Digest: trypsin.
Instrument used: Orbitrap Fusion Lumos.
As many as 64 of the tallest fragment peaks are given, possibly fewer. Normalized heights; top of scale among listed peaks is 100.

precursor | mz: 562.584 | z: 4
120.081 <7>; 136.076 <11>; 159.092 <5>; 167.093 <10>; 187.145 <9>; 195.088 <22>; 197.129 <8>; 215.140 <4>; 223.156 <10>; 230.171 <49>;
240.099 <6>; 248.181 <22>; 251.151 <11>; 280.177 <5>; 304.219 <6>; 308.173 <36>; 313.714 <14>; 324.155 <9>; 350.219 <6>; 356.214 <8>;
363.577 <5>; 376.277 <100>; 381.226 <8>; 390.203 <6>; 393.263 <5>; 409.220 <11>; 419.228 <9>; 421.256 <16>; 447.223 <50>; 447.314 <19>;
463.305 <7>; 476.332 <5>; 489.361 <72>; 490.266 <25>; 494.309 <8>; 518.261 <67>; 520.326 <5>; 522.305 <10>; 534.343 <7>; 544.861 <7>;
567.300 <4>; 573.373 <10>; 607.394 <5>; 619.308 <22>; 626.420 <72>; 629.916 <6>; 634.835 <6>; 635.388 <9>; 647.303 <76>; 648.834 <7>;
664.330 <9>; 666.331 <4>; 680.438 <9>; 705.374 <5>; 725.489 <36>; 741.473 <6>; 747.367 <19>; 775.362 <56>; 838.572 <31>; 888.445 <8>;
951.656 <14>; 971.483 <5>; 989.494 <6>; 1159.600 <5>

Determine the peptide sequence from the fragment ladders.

Precursor (4+) at m/z 562.584: neutral mass 2246.307 Da.

From a start of water plus a proton (19.018), the y ions read from the C-terminal end:
y1 376.277: +357.259 = K(+229.16)
y2 489.361: +113.084 = L/I
y3 626.420: +137.059 = H
y4 725.489: +99.069 = V
y5 838.572: +113.083 = L/I
y6 951.656: +113.084 = L/I
End of the y ladder to MH+: 1295.66 = unidentified residues

b ladder, starting at 1.007 for a proton, read from the N-terminus:
b2 447.223: +446.216 = a gap that fits C(+57.02) + G, after taking off the terminal +229.16 (order open)
b3 518.261: +71.038 = A
b4 647.303: +129.042 = E
b5 775.362: +128.059 = Q
b6 888.445: +113.083 = L/I
b7 989.494: +101.049 = T
b9 1159.600: +170.106 = a gap that fits A + V, or G + L/I (order open)

Joining the ladders at b 1159.600 and y 951.656: 137.07 = H

That gives [446.216]AEQLT[170.106]HLLVHLK[+229.1629]; these steps do not settle the rest. Any L could be I.

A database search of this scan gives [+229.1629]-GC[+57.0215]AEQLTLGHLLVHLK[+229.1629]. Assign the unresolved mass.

Gap 446.216 -> [+229.1629]-GC[+57.0215] (446.215)
Gap 170.106 -> LG (170.106)
Whole peptide: calculated 2246.297 Da, measured 2246.307.

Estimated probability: 99%
Ions assigned:
GH-CO internal	167.093
LT-CO internal	187.145
GH internal	195.088
LT-H2O internal	197.129
LT internal	215.140
HL-CO internal	223.156
tag ion	230.171
HL internal	251.151
LGH internal	308.173
y3 2+	313.714
LVH internal	350.219
y7 3+	363.577
y1	376.277
TLGH internal	409.220
a2	419.228
LGHL internal	421.256
b2	447.223
HLLV internal	463.305
y6 2+	476.332
y2	489.361
a3	490.266
b3	518.261
y12 3+	534.343
y7 2+	544.861
y8 2+	573.373
a4	619.308
y3	626.420
y9 2+	629.916
b4	647.303
b10 2+	648.834
y10 2+	680.438
b11 2+	705.374
y4	725.489
a5	747.367
b5	775.362
y5	838.572
b6	888.445
y6	951.656
b7-H2O	971.483
b7	989.494
b9	1159.600